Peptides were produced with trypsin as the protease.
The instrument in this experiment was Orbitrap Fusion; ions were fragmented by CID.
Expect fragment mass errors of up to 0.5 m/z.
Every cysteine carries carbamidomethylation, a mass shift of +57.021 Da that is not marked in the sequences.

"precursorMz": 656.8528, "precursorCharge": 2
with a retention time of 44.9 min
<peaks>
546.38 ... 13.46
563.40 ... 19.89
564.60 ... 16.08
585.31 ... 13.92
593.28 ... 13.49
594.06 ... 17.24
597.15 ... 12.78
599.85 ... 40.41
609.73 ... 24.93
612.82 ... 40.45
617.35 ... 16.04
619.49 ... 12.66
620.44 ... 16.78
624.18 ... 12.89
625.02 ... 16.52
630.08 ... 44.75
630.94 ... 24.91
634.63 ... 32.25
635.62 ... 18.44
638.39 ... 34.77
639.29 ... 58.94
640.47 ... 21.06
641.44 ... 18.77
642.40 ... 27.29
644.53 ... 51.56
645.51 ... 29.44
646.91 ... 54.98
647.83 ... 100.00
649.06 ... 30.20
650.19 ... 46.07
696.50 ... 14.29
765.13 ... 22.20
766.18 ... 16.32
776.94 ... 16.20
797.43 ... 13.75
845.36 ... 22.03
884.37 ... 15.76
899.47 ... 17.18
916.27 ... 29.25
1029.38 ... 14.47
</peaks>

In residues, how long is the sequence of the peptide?
It has 12 residues.

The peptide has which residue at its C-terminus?
Arginine (R)

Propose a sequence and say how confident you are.
IAVIADLDTESR[Label:13C(6)15N(4)] [secure, 99%]

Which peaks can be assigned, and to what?
y5 = 617.35, p-H2O²⁺ = 647.83, b7 = 696.50, y7 = 845.36, y8 = 916.27, y9 = 1029.38

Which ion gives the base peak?
The signal at m/z 647.83 corresponds to p-H2O²⁺, namely the whole peptide after loss of water.

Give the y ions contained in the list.
y5, y7, y8 and y9.

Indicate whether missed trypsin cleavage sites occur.
Missed cleavages: none.